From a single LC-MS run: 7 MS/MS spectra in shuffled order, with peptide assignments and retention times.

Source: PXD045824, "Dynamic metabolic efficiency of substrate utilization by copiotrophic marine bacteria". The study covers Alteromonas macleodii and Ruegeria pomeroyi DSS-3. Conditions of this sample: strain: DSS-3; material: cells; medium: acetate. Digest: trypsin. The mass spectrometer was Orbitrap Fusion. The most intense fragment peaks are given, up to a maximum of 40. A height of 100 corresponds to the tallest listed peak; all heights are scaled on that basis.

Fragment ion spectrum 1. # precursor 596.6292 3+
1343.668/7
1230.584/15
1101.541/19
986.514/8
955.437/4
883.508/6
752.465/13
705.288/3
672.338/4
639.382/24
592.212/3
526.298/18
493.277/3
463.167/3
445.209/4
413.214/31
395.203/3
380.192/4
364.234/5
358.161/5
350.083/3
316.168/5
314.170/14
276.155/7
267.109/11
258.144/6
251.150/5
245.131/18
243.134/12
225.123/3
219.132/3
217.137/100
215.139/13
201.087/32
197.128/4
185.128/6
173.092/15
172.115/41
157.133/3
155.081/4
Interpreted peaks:
| m/z | ion |
|---|---|
| 276.16 | y2 |
| 413.21 | y3 |
| 526.30 | y4 |
| 639.38 | y5 |
| 752.47 | y6 |
| 883.51 | y7 |
| 986.51 | y8 |
| 1101.54 | y9 |
| 1230.58 | y10 |
| 1343.67 | y11 |
| 672.34 | y11^2 |
| 245.13 | b2 |
| 316.17 | b3 |
| 445.21 | b4 |
| 258.14 | y2-18 |
| 395.20 | y3-18 |
| 217.14 | a2 |
| 157.13 | IA-28 internal |
| 173.09 | AE-28 internal |
| 185.13 | IA internal |
| 201.09 | AE internal |
| 215.14 | EL-28 internal |
| 225.12 | EL-18 internal |
| 243.13 | EL internal |
| 251.15 | LH internal |
| 267.11 | HE internal |
| 314.17 | IAE internal |
| 350.08 | DCM internal |
| 358.16 | LED internal |
| 364.23 | LLH internal |
| 380.19 | LHE internal |
| 463.17 | DCMI internal |
| 493.28 | LLHE internal |
Call: MIAELEDCMILLHEK
Estimated confidence: almost certain
Recorded at 129.3 min

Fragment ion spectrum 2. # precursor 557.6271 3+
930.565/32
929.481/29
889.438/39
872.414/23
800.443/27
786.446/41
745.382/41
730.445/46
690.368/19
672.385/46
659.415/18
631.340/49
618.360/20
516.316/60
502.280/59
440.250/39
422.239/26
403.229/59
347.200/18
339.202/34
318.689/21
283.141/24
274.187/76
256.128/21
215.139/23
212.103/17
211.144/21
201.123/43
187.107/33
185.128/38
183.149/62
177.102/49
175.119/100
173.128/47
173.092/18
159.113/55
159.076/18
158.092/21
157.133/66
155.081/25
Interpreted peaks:
| m/z | ion |
|---|---|
| 175.12 | y1 |
| 274.19 | y2 |
| 403.23 | y3 |
| 516.32 | y4 |
| 631.34 | y5 |
| 745.38 | y6 |
| 889.44 | y8 |
| 211.14 | b2 |
| 339.20 | b3 |
| 440.25 | b4 |
| 158.09 | y1-17 |
| 872.41 | y8-17 |
| 422.24 | b4-18 |
| 183.15 | a2 |
| 159.08 | TG internal |
| 215.14 | TL internal |
Call: PIQTLTGAGSNDIEVR
Estimated confidence: almost certain
Recorded at 77.1 min

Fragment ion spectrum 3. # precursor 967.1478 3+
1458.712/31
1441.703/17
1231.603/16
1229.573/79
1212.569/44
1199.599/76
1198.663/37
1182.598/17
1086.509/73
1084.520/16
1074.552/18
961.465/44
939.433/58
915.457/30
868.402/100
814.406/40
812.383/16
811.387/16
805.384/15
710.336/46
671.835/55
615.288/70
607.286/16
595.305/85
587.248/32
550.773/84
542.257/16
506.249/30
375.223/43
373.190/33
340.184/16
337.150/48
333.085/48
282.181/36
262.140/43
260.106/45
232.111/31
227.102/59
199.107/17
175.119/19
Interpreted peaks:
| m/z | ion |
|---|---|
| 262.14 | y2 |
| 375.22 | y3 |
| 595.31 | y5 |
| 710.34 | y6 |
| 811.39 | y7 |
| 868.40 | y8 |
| 939.43 | y9 |
| 1086.51 | y10 |
| 1199.60 | y11 |
| 1458.71 | y13 |
| 814.41 | b7 |
| 915.46 | b8 |
| 1229.57 | b11 |
| 337.15 | b3-17 |
| 587.25 | b5-17 |
| 1212.57 | b11-17 |
| 961.47 | p-17^3 |
| 232.11 | VC[Carbamidomethyl]-28 internal |
| 260.11 | VC[Carbamidomethyl] internal |
| 373.19 | IVC[Carbamidomethyl] internal |
| 812.38 | y7 13C |
Call: QPQYSPLTNAEIVC[Carbamidomethyl]VIFAGTN[Deamidated]GYLDK
Estimated confidence: almost certain
Recorded at 139.7 min

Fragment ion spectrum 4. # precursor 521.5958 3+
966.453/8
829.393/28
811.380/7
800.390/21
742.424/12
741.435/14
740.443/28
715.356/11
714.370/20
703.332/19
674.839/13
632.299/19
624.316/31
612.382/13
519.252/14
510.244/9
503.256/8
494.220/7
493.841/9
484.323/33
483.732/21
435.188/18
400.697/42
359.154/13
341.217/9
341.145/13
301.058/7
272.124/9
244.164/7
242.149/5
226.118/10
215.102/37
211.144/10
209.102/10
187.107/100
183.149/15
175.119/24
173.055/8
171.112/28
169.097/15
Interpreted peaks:
| m/z | ion |
|---|---|
| 244.16 | y2 |
| 341.22 | y3 |
| 171.11 | y3^2 |
| 714.37 | y6 |
| 829.39 | y7 |
| 966.45 | y8 |
| 483.73 | y8^2 |
| 519.25 | y9^2 |
| 624.32 | y11^2 |
| 674.84 | y12^2 |
| 215.10 | b2 |
| 187.11 | a2 |
| 173.06 | N[Deamidated]G internal |
| 183.15 | PI-28 internal |
| 209.10 | AH internal |
| 211.14 | PI internal |
Call: DVTPIAHN[Deamidated]GC[Carbamidomethyl]RPPK
Estimated confidence: almost certain
Recorded at 42.3 min

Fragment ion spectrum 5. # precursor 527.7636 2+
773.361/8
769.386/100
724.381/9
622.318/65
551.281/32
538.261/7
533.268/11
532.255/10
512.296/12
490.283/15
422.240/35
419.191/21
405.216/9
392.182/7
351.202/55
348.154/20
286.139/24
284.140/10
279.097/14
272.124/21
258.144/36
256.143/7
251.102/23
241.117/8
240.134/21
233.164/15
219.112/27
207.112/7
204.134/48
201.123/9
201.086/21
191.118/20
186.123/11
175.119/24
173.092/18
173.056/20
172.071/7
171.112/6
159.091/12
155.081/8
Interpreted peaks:
| m/z | ion |
|---|---|
| 204.13 | y2 |
| 351.20 | y3 |
| 422.24 | y4 |
| 551.28 | y5 |
| 622.32 | y6 |
| 769.39 | y7 |
| 173.06 | b2 |
| 286.14 | b3 |
| 186.12 | y2-18 |
| 405.22 | y4-17 |
| 533.27 | y5-18 |
| 258.14 | a3 |
| 171.11 | GI internal |
| 173.09 | AE-28 internal |
| 191.12 | FA-28 internal |
| 201.09 | AE internal |
| 219.11 | FA internal |
| 272.12 | AEA internal |
| 348.15 | FAE internal |
| 419.19 | FAEA internal |
Call: N[Deamidated]GIFAEAFGK
Estimated confidence: almost certain
Recorded at 107.9 min

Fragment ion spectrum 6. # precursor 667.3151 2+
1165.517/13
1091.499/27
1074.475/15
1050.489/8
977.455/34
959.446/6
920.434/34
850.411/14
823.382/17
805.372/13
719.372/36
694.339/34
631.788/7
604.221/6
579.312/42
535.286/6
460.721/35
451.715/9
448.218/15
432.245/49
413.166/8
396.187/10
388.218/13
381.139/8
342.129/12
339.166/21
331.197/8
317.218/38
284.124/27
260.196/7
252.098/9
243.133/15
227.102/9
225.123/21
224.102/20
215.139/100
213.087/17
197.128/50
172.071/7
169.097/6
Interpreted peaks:
| m/z | ion |
|---|---|
| 260.20 | y2 |
| 317.22 | y3 |
| 432.25 | y4 |
| 579.31 | y5 |
| 694.34 | y6 |
| 823.38 | y7 |
| 920.43 | y8 |
| 460.72 | y8^2 |
| 977.46 | y9 |
| 1091.50 | y10 |
| 243.13 | b2 |
| 805.37 | y7-18 |
| 451.72 | y8-18^2 |
| 959.45 | y9-18 |
| 1074.48 | y10-17 |
| 225.12 | b2-18 |
| 339.17 | b3-18 |
| 396.19 | b4-18 |
| 215.14 | a2 |
| 172.07 | NG internal |
| 227.10 | PE internal |
| 284.12 | GPE internal |
| 342.13 | PED internal |
| 604.22 | PEDFN[Deamidated] internal |
Call: EINGPEDFN[Deamidated]GLK
Estimated confidence: almost certain
Recorded at 75.2 min

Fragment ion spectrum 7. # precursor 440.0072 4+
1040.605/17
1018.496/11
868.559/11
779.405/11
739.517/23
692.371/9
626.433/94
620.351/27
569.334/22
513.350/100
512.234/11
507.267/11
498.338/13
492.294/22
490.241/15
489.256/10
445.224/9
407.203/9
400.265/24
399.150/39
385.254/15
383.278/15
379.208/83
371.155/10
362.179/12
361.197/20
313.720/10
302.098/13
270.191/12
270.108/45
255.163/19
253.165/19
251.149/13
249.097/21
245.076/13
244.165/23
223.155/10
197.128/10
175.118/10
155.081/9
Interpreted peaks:
| m/z | ion |
|---|---|
| 244.17 | y2 |
| 400.27 | y3 |
| 513.35 | y4 |
| 626.43 | y5 |
| 313.72 | y5^2 |
| 739.52 | y6 |
| 868.56 | y7 |
| 1040.61 | y9 |
| 569.33 | y10^2 |
| 379.21 | b3 |
| 492.29 | b4 |
| 620.35 | b5 |
| 445.22 | b8^2 |
| 1018.50 | b9 |
| 361.20 | b3-18 |
| 362.18 | b3-17 |
| 155.08 | PG internal |
| 223.16 | HI-28 internal |
| 245.08 | DE internal |
| 251.15 | HI internal |
| 270.11 | PGD internal |
| 270.19 | LR internal |
| 302.10 | GDE internal |
| 383.28 | ILR internal |
| 399.15 | PGDE internal |
| 507.27 | QHIQ internal |
| 512.23 | PGDEI internal |
Call: LQHIQPGDEIILRPK
Estimated confidence: almost certain
Recorded at 73.6 min